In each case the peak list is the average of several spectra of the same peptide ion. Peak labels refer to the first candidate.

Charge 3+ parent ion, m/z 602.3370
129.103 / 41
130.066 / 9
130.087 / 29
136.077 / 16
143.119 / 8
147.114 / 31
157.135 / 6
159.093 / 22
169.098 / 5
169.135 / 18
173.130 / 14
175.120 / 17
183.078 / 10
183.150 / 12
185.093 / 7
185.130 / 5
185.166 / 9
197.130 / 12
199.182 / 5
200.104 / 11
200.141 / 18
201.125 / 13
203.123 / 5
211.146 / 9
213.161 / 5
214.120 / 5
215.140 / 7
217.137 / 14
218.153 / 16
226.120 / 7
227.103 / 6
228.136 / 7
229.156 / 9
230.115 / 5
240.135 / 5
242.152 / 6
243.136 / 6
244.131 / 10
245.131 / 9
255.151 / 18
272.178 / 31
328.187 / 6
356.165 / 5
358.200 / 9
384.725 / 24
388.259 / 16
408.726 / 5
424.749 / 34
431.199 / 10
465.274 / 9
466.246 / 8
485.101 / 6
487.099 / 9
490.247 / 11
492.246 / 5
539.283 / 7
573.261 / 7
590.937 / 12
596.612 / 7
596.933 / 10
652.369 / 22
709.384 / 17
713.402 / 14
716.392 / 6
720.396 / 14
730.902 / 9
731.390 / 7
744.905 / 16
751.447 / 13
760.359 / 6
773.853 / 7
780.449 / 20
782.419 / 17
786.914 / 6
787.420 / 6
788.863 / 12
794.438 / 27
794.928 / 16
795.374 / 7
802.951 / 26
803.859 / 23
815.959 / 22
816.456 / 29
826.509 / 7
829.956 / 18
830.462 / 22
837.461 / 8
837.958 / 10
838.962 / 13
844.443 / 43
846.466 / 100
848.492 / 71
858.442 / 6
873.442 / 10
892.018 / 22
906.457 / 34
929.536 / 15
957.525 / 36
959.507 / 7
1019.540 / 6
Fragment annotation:
mz,ion
846.47,y15++
848.49,y8
844.44,b7
129.10,y1-H2O
957.53,b8
424.75,y8++
147.11,y1
816.46,a7
130.09,y1-NH3
794.44,b14++
802.95,y14++
652.37,y6
830.46,b15++ M+1
829.96,b15++
200.14,y2-H2O
169.14,internal-PV-CO
709.38,b12++
388.26,y4
218.15,y2
744.91,b13++
794.93,b14++ M+1
929.54,a8
173.13,a2
217.14,internal-ML-CO
713.40,b6
201.13,b2
197.13,internal-PV
183.15,internal-LP-CO
837.96,y15-NH3++
211.15,internal-LP
185.17,internal-VL-CO
245.13,internal-ML
837.46,y15-H2O++
228.14,internal-NI
539.28,y5
242.15,internal-AVA
213.16,internal-VL
Putative peptide: ISNIREMLPVLEAVAK + a sodium ion in place of a proton (+21.982 Da) (site open), probability 99%
Organism: Escherichia coli

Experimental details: Derived from Escherichia coli. Note that fragmentation was by HCD.